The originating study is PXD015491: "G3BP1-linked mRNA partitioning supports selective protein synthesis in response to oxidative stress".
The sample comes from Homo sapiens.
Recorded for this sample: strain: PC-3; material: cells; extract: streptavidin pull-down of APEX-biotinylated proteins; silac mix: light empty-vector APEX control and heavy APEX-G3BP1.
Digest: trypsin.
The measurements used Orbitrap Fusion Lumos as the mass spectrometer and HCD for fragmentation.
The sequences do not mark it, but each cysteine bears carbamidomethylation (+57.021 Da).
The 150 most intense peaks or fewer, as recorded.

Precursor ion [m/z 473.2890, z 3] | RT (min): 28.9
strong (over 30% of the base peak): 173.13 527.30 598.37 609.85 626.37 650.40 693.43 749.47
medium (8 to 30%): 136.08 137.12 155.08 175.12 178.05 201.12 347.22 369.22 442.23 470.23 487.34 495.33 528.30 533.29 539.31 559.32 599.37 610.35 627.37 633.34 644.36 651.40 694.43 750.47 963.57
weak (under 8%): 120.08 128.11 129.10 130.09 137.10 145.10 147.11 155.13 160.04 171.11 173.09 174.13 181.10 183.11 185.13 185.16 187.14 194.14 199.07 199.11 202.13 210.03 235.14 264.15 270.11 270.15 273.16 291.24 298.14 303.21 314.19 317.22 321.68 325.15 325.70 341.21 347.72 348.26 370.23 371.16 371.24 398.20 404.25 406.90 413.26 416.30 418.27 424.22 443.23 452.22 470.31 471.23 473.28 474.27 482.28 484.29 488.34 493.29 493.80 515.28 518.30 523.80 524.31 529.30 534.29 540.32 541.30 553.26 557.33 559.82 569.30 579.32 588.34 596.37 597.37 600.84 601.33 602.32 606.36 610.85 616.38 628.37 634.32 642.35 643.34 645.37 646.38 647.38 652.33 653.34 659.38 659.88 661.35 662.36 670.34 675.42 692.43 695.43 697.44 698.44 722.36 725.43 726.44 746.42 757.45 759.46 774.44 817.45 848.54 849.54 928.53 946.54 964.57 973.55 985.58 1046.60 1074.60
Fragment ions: y(1) (155.13) | y(2) (291.24) | y(3) (348.26) | y(4) (495.33) | y(5) (596.37) | y(6) (693.43) | y(6)++ (347.22) | b(2) (314.19) | b(3) (413.26) | b(4) (527.30) | b(4)++ (264.15) | b(5) (626.37) | b(6) (725.43) | y(1)-H2O (137.12) | y(6)-H2O (675.42) | a(5) (598.37) | a(6) (697.44) | int FGK(+8.01) (341.21) | F immonium (120.08) | y(6)++ iso1 (347.72) | b(4) iso1 (528.30) | b(4) iso2 (529.30) | a(5) iso1 (599.37) | b(5) iso1 (627.37) | b(5) iso2 (628.37) | y(6) iso1 (694.43) | y(6) iso2 (695.43) | a(6) iso1 (698.44) | b(6) iso1 (726.44)
First choice: R(+10.01)FVNVVPTFGK(+8.01)K(+8.01)
Probability: 99%
PTMs: a heavy SILAC label on R1, a heavy SILAC label on K11 and a heavy SILAC label on K12; Molecular formula: C48[13C]18H106N10[15N]8O15; Calculated mass: 1416.8452 Da; Mass error: -0.0 ppm; Protein's organism: Homo sapiens; Measured neutral mass: 1416.845 Da; Stretches of unproven order: R1-F2